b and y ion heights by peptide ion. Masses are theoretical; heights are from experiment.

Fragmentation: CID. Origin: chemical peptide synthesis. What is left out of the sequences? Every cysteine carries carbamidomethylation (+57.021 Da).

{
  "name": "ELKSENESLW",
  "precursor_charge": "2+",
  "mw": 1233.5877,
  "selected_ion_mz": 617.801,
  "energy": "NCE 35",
  "ms2": [[1105.552, 10, "y(9)"], [1030.505, 999, "b(9)"], [992.468, 120, "y(8)"], [917.421, 90, "b(8)"], [864.373, 150, "y(7)"], [830.389, 140, "b(7)"], [777.341, 10, "y(6)"], [701.346, 40, "b(6)"], [648.299, 110, "y(5)"], [587.304, 110, "b(5)"], [553.280, 50, "y(9)(2+)"], [534.256, 80, "y(4)"], [515.756, 330, "b(9)(2+)"], [459.214, 30, "b(8)(2+)"], [458.261, 40, "b(4)"], [405.213, 190, "y(3)"], [371.229, 50, "b(3)"], [318.181, 140, "y(2)"], [243.134, 20, "b(2)"], [205.097, 629, "y(1)"]]
}

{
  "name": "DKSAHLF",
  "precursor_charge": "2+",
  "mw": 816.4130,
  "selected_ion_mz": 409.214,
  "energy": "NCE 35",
  "ms2": [[702.393, 20, "y(6)"], [652.341, 320, "b(6)"], [574.298, 769, "y(5)"], [539.257, 779, "b(5)"], [487.266, 90, "y(4)"], [416.229, 60, "y(3)"], [402.198, 170, "b(4)"], [351.700, 999, "y(6)(2+)"], [331.161, 180, "b(3)"], [326.674, 859, "b(6)(2+)"], [279.170, 390, "y(2)"], [270.132, 170, "b(5)(2+)"], [244.129, 140, "b(2)"], [201.603, 40, "b(4)(2+)"], [166.086, 300, "y(1)"]]
}

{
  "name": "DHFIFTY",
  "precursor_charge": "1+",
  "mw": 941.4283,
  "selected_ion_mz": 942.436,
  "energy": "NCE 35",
  "ms2": [[827.409, 90, "y(6)"], [761.362, 999, "b(6)"], [690.350, 80, "y(5)"], [660.314, 909, "b(5)"], [513.246, 769, "b(4)"], [430.197, 30, "y(3)"], [400.162, 759, "b(3)"]]
}

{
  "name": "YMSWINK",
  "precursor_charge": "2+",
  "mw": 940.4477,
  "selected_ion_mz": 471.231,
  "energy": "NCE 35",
  "ms2": [[795.349, 20, "b(6)"], [778.392, 60, "y(6)"], [681.307, 30, "b(5)"], [647.351, 999, "y(5)"], [568.222, 20, "b(4)"], [560.319, 50, "y(4)"], [389.699, 10, "y(6)(2+)"], [382.143, 40, "b(3)"], [374.240, 30, "y(3)"], [295.111, 200, "b(2)"], [261.156, 40, "y(2)"], [147.113, 20, "y(1)"]]
}

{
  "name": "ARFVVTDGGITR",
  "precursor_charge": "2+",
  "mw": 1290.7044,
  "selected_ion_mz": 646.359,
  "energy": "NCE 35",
  "ms2": [[1117.600, 40, "b(11)"], [1064.573, 190, "y(10)"], [1016.552, 90, "b(10)"], [917.505, 80, "y(9)"], [903.468, 80, "b(9)"], [846.447, 40, "b(8)"], [818.437, 150, "y(8)"], [789.425, 999, "b(7)"], [719.368, 150, "y(7)"], [674.398, 30, "b(6)"], [618.321, 140, "y(6)"], [610.841, 50, "y(11)(2+)"], [573.351, 120, "b(5)"], [559.304, 60, "b(11)(2+)"], [508.780, 10, "b(10)(2+)"], [503.294, 959, "y(5)"], [474.282, 30, "b(4)"], [459.256, 20, "y(9)(2+)"], [446.272, 30, "y(4)"], [389.251, 20, "y(3)"], [375.214, 20, "b(3)"], [276.167, 20, "y(2)"], [228.146, 40, "b(2)"]]
}

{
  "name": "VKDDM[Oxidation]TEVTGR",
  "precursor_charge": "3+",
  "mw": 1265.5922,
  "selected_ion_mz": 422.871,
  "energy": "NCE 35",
  "ms2": [[835.350, 107, "b(7)"], [706.308, 40, "b(6)"], [662.347, 27, "y(6)"], [605.260, 67, "b(5)"], [584.269, 67, "y(10)(2+)"], [561.299, 93, "y(5)"], [520.222, 93, "y(9)(2+)"], [518.237, 107, "b(9)(2+)"], [467.713, 266, "b(8)(2+)"], [432.257, 999, "y(4)"], [405.195, 93, "y(7)(2+)"], [353.657, 80, "b(6)(2+)"], [333.188, 746, "y(3)"], [331.677, 93, "y(6)(2+)"], [303.134, 27, "b(5)(2+)"], [281.153, 13, "y(5)(2+)"], [232.140, 160, "y(2)"], [228.171, 67, "b(2)"], [216.632, 93, "y(4)(2+)"], [167.098, 27, "y(3)(2+)"]]
}

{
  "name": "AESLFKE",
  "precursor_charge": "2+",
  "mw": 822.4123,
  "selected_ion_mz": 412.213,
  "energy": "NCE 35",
  "ms2": [[676.366, 236, "b(6)"], [623.340, 999, "y(5)"], [548.271, 125, "b(5)"], [536.308, 111, "y(4)"], [423.224, 180, "y(3)"], [401.203, 55, "b(4)"], [338.687, 42, "b(6)(2+)"], [312.174, 14, "y(5)(2+)"], [288.119, 69, "b(3)"], [276.155, 97, "y(2)"], [201.087, 430, "b(2)"], [148.060, 139, "y(1)"]]
}

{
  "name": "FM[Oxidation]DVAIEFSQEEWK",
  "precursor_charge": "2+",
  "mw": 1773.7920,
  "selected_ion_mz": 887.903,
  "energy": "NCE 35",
  "ms2": [[1628.694, 60, "b(13)"], [1480.695, 180, "y(12)"], [1442.614, 80, "b(12)"], [1365.668, 70, "y(11)"], [1313.572, 60, "b(11)"], [1266.600, 639, "y(10)"], [1195.563, 480, "y(9)"], [1184.529, 60, "b(10)"], [1082.479, 999, "y(8)"], [1056.471, 60, "b(9)"], [969.439, 150, "b(8)"], [953.436, 490, "y(7)"], [822.370, 190, "b(7)"], [814.369, 30, "y(13)(2+)"], [806.368, 390, "y(6)"], [719.336, 130, "y(5)"], [693.328, 280, "b(6)"], [591.277, 110, "y(4)"], [580.244, 170, "b(5)"], [509.206, 180, "b(4)"], [462.235, 60, "y(3)"], [410.138, 180, "b(3)"], [333.192, 80, "y(2)"], [295.111, 70, "b(2)"]]
}